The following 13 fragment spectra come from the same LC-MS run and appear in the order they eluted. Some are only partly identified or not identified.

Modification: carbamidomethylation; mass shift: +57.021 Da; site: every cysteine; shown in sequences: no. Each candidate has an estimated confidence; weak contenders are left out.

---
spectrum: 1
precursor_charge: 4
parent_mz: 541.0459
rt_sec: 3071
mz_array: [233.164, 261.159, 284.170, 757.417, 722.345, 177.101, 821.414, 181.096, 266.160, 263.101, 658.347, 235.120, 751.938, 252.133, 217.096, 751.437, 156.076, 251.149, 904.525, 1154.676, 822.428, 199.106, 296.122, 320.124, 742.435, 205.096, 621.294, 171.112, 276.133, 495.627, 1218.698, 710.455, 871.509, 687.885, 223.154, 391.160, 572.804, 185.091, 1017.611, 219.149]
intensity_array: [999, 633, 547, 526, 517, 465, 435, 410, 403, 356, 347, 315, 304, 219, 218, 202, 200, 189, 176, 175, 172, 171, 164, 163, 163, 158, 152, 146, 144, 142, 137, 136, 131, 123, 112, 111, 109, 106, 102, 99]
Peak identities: y2 +HK 284.170; y6 710.455; y8 +GH 904.525; y9 +L 1017.611; y10 +H 1154.676; y13^2+ +PHL 751.437; b3 +AGF 276.133; b4 +D 391.160; y2-H2O 266.160; y13-H2O^2+ 742.435; y13^2+ M+1 751.938
ID: AGFDPTAPHLHLGHTVLIHK (90%)
Mods: none | Chemical formula: C100H153N29O25 | Explained intensity: 24% | Protein match: Tyrosine--tRNA ligase (tyrS, A0A0K2GCB0)

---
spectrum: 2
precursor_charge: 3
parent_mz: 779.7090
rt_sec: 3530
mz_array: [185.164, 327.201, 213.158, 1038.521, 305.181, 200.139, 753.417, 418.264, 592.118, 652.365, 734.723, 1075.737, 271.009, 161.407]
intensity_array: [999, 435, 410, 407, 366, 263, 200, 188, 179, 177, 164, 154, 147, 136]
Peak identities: y3 +GTK 305.181; y4 +L 418.264; y6 +AY 652.365; y7 +T 753.417; y10 +PGM 1038.521; b2 +IV 213.158; b3 +N 327.201; a2 185.164
ID: IVNISSDGTHM[Oxidation]GAPGMTAYLGTK (90%)
Mods: oxidation on M11 | Chemical formula: C99H161N27O34S2 | Explained intensity: 75% | Protein match: Putative oxidoreductase (NITMOv2_0018, A0A0K2G7A5)

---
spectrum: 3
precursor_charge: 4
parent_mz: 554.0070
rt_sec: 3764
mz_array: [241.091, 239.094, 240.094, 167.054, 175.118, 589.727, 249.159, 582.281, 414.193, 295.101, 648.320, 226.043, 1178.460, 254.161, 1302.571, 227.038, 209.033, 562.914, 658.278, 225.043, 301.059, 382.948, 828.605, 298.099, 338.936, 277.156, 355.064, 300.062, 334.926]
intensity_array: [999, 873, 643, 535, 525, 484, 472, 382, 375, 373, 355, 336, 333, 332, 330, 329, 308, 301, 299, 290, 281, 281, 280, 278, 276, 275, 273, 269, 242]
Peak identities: y1 +R 175.118; y5 658.278; y9 1178.460; y9^2+ 589.727; b2 +RP 254.161; b3 +C 414.193; b5 +PA 582.281
ID: RPCPALGGLICSLCCGEHR (90%)
Mods: only the fixed ones | Chemical formula: C89H149N31O27S4 | Explained intensity: 24% | Protein match: Uncharacterized protein (NITMOv2_0666, A0A0K2G911)

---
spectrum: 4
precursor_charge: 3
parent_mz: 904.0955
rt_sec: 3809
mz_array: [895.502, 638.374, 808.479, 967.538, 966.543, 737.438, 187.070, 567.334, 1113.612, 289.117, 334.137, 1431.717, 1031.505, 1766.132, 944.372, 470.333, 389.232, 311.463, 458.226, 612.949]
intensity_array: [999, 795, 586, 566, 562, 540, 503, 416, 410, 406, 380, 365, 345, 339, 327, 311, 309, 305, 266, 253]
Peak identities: y5 567.334; y6 +A 638.374; y7 +V 737.438; y8 +A 808.479; y9 +S 895.502; y10 +A 966.543; y11 +F 1113.612; y14 +GCT 1431.717; y20^2+ 1031.505; b2 +GE 187.070; b3 +F 334.137; y10 M+1 967.538
ID: GEFIDSPHTHGTGCTFASAVAAHLAR (90%)
Mods: only the fixed ones | Chemical formula: C117H176N36O37S | Explained intensity: 72% | Protein match: hydroxymethylpyrimidine kinase (thiD, A0A0K2G988)

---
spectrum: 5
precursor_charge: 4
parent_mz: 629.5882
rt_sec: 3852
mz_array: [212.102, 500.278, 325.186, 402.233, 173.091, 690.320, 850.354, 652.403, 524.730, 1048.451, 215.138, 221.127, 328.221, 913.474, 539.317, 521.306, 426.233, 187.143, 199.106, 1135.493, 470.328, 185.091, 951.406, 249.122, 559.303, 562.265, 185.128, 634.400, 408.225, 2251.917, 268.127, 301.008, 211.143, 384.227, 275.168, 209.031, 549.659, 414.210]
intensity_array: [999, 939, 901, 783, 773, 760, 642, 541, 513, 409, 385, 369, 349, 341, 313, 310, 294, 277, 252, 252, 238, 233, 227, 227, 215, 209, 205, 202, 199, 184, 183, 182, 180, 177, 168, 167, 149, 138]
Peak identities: y2 +QK 275.168; y4 +PQ 500.278; y8 913.474; b2 +TA 173.091
ID: TAITFGLAGHQLVGHVAENVPQQK (60%); or other (40%)
Apparently also in the isolation window: PNITLLVSPTCGACPSAK, charge 3, m/z 629.32; its peaks: b2 212.102; b3 325.186; y4 402.233; b4 426.233; b5 539.317; y5 562.265; b6 652.403; y7 690.320; y8 850.354; y9 951.406; y10 1048.451; y11 1135.493

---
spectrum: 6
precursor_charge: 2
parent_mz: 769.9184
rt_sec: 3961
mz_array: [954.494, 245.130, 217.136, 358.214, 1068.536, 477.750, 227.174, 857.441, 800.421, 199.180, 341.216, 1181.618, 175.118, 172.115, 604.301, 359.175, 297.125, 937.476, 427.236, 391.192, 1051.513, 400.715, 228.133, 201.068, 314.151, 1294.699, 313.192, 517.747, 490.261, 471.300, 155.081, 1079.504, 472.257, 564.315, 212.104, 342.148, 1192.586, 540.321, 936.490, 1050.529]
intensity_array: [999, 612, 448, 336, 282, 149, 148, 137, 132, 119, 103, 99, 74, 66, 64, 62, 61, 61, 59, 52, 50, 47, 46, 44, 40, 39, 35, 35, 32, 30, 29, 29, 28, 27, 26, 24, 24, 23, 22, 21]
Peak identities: y1 +R 175.118; y3 +SE 391.192; y4 +V 490.261; y5 +N 604.301; y7 +PV 800.421; y7^2+ 400.715; y8 +G 857.441; y9 +P 954.494; y9^2+ 477.750; y10 +N 1068.536; y11 +L 1181.618; y12 +L 1294.699; b2 +MI 245.130; b3 +L 358.214; b4 +L 471.300; y9-H2O 936.490; y9-NH3 937.476; y10-H2O 1050.529; y10-NH3 1051.513; a2 217.136; internal PG 155.081; internal IL-CO 199.180; internal NP 212.104; internal IL 227.174; internal LN 228.133; internal LLN 341.216; internal PGPVNV 564.315
ID: MILLNPGPVNVSER (99%)
Mods: none | Chemical formula: C67H115N19O20S | Explained intensity: 89% | Protein match: 2-aminoethylphosphonate--pyruvate transaminase (phnW, A0A0K2G858)

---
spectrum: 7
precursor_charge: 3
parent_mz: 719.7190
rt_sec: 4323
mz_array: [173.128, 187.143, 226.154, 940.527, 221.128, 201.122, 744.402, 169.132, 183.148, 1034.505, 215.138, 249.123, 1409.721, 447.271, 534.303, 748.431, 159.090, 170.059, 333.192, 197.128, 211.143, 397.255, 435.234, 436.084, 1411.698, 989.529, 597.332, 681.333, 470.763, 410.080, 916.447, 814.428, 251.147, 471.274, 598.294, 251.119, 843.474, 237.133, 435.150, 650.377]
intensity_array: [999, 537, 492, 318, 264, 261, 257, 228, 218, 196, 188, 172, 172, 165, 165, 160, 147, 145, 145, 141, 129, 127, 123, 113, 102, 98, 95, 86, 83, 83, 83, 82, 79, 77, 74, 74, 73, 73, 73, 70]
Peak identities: y3 +HLK 397.255; y5 +AE 597.332; y6 +F 744.402; y7 +V 843.474; y8 +P 940.527; y8^2+ 470.763; y13 1409.721; b2 +TL 215.138; b7 748.431; b10 +PSG 989.529; y15-H2O^2+ 814.428; b2-H2O 197.128; a2 187.143; internal SPLH 435.234; internal PLHV 447.271; internal PVFAEH 681.333
ID: TLSPLHVPSGPMPVFAEHLK (90%)
Mods: none | Chemical formula: C100H157N25O26S | Explained intensity: 38% | Protein match: Uncharacterized protein (NITMOv2_0666, A0A0K2G911)

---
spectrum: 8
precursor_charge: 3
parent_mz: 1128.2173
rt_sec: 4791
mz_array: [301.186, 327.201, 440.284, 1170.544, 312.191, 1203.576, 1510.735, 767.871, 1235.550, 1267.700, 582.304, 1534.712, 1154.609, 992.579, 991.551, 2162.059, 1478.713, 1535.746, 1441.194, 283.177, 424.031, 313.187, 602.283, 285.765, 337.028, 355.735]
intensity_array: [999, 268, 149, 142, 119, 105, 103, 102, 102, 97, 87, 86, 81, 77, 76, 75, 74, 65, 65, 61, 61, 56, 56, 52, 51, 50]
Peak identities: y3 +PGK 301.186; y10 1203.576; y10^2+ 602.283; y13 +PYA 1534.712; y13^2+ 767.871; b3 +LPT 312.191; b4 +K 440.284; b10 991.551; b11 +Y 1154.609; b12 +I 1267.700; y3-H2O 283.177; b20-H2O 2162.059; internal PTK 327.201; internal PYAHL 582.304
ID: LPTKPNPSGVYIM[Oxidation]FEGTPYAHLM[Oxidation]VYQDPGK (90%)
Mods: oxidation on M13 and oxidation on M23 | Chemical formula: C155H232N36O45S2 | Explained intensity: 72% | Protein match: Lipoprotein (NITMOv2_1899, A0A0K2GBS1)

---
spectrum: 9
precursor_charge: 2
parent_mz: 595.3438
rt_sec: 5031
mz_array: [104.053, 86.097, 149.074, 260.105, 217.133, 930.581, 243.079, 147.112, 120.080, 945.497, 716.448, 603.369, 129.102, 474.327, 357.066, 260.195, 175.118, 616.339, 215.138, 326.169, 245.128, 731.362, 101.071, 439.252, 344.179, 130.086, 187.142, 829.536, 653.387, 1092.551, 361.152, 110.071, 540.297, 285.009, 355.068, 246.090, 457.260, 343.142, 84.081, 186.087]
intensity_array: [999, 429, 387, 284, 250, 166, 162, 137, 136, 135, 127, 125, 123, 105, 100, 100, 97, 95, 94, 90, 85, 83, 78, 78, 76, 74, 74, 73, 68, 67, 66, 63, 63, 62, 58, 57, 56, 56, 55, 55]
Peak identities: y1 +K 147.112; y2 +L 260.195; y4 +TL 474.327; y5 +E 603.369; y6 +I 716.448; y7 +L 829.536; y8 +T 930.581; b2 +MQ 260.105; b3 +T 361.152; y1-H2O 129.102; y1-NH3 130.086; b2-NH3 243.079; b3-H2O 343.142; internal TL-CO 187.142; internal TL 215.138; internal IET-H2O 326.169; internal IET 344.179; internal TLIE 457.260; imm K-NH3 84.081; imm L/I 86.097; imm Q 101.071; imm M 104.053
ID: MQTLIETLLK (99%)
Mods: none | Chemical formula: C53H96N12O16S | Explained intensity: 65% | Protein match: NADH-quinone oxidoreductase, subunits C and D (nuoCD, A0A0K2G8R0)

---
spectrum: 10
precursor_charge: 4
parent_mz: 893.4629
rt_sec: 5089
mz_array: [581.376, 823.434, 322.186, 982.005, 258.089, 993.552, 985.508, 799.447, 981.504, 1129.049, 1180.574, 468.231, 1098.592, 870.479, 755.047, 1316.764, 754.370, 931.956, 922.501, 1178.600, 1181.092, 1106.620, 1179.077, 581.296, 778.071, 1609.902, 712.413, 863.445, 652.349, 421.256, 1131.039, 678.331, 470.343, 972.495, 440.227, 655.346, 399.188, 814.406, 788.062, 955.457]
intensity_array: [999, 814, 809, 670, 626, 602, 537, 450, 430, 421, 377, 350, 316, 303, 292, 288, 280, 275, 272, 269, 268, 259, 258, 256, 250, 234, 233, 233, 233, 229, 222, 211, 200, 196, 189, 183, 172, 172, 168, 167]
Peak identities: y5 581.376; y6 +M 712.413; y7 +S 799.447; y8 +A 870.479; y9 +D 985.508; y10 +I 1098.592; b16^2+ 863.445; b17^2+ +H 931.956; b18^2+ +V 981.504; b21^2+ +PSD 1131.039; b21^3+ 754.370; b22^2+ +V 1180.574; b18-H2O^2+ 972.495; internal VPSD 399.188; b18^2+ M+1 982.005
ID: RPPMAMVNSDKGITNLHVPSDVIIDASMPPVIR (90%)
Mods: none | Chemical formula: C155H260N44O46S3 | Explained intensity: 42% | Protein match: Isocitrate dehydrogenase [NADP] (idh, A0A0K2G8E9)

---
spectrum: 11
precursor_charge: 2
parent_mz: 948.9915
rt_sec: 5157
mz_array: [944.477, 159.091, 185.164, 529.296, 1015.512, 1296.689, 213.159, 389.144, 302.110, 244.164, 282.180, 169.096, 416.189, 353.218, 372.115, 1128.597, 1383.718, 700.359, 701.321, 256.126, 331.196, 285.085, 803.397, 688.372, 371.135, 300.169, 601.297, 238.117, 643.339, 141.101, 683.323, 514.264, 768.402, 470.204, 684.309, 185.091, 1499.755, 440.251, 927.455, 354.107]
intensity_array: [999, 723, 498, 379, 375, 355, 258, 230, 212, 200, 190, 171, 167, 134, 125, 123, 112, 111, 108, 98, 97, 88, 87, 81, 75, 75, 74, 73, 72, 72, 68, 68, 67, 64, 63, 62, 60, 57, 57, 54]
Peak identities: y2 +PK 244.164; y3 +S 331.196; y5 +PT 529.296; y6 +N 643.339; y7 +G 700.359; y9 +PF 944.477; y10 +A 1015.512; y11 +L 1128.597; y13 +PA 1296.689; y14 +S 1383.718; b2 +VI 213.159; b4 +WD 514.264; b5 +S 601.297; y9-NH3 927.455; a2 185.164; internal PA-CO 141.101; internal PA 169.096; internal SP 185.091; internal SPA-H2O 238.117; internal SPA 256.126; internal PAL 282.180; internal IW 300.169; internal WD 302.110; internal PALA 353.218; internal WDS-H2O 371.135; internal WDS 389.144; internal PFGN 416.189; imm W 159.091
ID: VIWDSPALAPFGNPTSPK (99%)
Mods: none | Chemical formula: C89H133N21O25 | Explained intensity: 87% | Protein match: Uncharacterized protein (NITMOv2_1456, A0A0K2GAA6)

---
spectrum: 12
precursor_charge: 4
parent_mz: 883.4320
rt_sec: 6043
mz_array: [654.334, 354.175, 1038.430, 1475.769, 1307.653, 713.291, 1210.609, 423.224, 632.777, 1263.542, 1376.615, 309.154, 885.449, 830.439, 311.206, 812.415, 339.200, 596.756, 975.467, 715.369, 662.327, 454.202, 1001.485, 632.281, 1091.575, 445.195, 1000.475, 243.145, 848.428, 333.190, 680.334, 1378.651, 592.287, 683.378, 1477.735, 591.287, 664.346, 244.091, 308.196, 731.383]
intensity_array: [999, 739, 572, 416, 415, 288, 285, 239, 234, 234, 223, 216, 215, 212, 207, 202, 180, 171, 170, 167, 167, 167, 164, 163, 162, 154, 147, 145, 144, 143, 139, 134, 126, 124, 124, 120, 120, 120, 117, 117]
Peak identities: y2 +WK 333.190; y6 885.449; y7 +D 1000.475; y9 +PI 1210.609; y10 +P 1307.653; y10^2+ 654.334; y12 +PA 1475.769; b6 713.291; b8^2+ +PP 454.202; b9 +M 1038.430; b11^2+ +PG 596.756; b12 +A 1263.542; b12^2+ 632.281; b13 +I 1376.615; b8-H2O^2+ 445.195; internal PPI 308.196; internal PGAI 339.200; internal PGAQ 354.175; internal PPID 423.224; b12^2+ M+1 632.777; y7 M+1 1001.485
ID: PEHTM[Oxidation]TPPMPGAIPGAQPGTAPAPPIDFLEYWK (90%)
Mods: oxidation on M5 | Chemical formula: C163H240N38O46S2 | Explained intensity: 68% | Protein match: Uncharacterized protein (NITMOv2_3628, A0A0K2GGD6)

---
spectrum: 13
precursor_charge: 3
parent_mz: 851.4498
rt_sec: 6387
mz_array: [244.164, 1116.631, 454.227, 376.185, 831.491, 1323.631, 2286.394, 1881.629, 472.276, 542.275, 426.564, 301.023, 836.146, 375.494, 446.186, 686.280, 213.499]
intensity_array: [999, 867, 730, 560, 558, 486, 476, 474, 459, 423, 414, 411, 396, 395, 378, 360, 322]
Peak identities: y2 +PK 244.164; y4 +DL 472.276; y7 +VFL 831.491; y10 +GDI 1116.631; b5 454.227; b13 1323.631; internal FLD 376.185
ID: [Gln->pyro-Glu]-QATIGISHFAQDALGDIVFLDLPK (90%)
Mods: cyclisation to pyroglutamate on the N-terminus | Chemical formula: C118H182N28O35 | Explained intensity: 54% | Protein match: Glycine cleavage system H protein (gcvH, A0A0K2GBJ0)

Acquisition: Sample origin: Nitrospira moscoviensis. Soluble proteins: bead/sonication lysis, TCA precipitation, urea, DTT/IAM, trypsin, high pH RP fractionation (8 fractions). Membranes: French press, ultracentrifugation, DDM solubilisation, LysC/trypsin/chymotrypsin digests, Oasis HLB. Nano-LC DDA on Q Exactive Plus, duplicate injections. Sample details: run type: fraction series; strain: M-1; genome: NZ_CP011801.1; material: cells; medium: NOB mineral salts medium with nitrite; setting: membrane bioreactor, steady state; extract: soluble protein fraction, high pH reversed-phase fractionated; fraction: high pH fraction 7. Digestion: trypsin.